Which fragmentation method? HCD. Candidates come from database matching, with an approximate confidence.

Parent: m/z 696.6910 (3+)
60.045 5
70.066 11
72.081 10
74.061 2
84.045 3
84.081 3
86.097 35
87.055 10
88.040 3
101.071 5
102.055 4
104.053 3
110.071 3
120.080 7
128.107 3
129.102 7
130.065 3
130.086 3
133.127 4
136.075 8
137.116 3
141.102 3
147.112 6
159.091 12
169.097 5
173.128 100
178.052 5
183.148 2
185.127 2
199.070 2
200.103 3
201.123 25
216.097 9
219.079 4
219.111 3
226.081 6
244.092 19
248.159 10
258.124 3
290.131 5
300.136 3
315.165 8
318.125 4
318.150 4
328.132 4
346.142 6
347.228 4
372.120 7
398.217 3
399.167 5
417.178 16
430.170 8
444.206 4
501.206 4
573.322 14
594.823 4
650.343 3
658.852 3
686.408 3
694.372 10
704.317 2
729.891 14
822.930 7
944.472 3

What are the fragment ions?
147.112 -> y1, 74.061 -> y1^2+, 248.159 -> y2, 347.228 -> y3, 573.322 -> y5, 686.408 -> y6, 594.823 -> y11^2+, 658.852 -> y12^2+, 694.372 -> y13^2+, 729.891 -> y14^2+, 822.930 -> y15^2+, 944.472 -> y17^2+, 201.123 -> b2, 315.165 -> b3, 444.206 -> b4, 129.102 -> y1-18, 130.086 -> y1-17, 650.343 -> y12-17^2+, 60.045 -> a1, 173.128 -> a2, 200.103 -> internal AQ, 216.097 -> internal NE-28, 226.081 -> internal NE-18, 244.092 -> internal NE, 258.124 -> internal WA, 430.170 -> internal NEW, 501.206 -> internal NEWA, 70.066 -> P immonium, 72.081 -> V immonium, 84.045 -> E-18 immonium, 84.081 -> K-17 immonium, 86.097 -> L/I immonium, 87.055 -> N immonium, 88.040 -> D immonium, 101.071 -> Q immonium, 102.055 -> E immonium, 159.091 -> W immonium

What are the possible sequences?
SINEWAAQTTDGKLPEVTK
How sure: almost certain

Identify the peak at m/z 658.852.
The m/z 658.852 peak is y12^2+, meaning the last 12 residues (QTTDGKLPEVTK), charge 2+.

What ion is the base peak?
m/z: 173.128 | Ion: a2 | Description: the first 2 residues (SI), charge 1+, minus CO

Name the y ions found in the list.
y1, y2, y3, y5, y6, y11, y12, y13, y14, y15 and y17.

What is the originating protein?
Serpin H1 (SERPINH1, P50454), residues 172 to 190.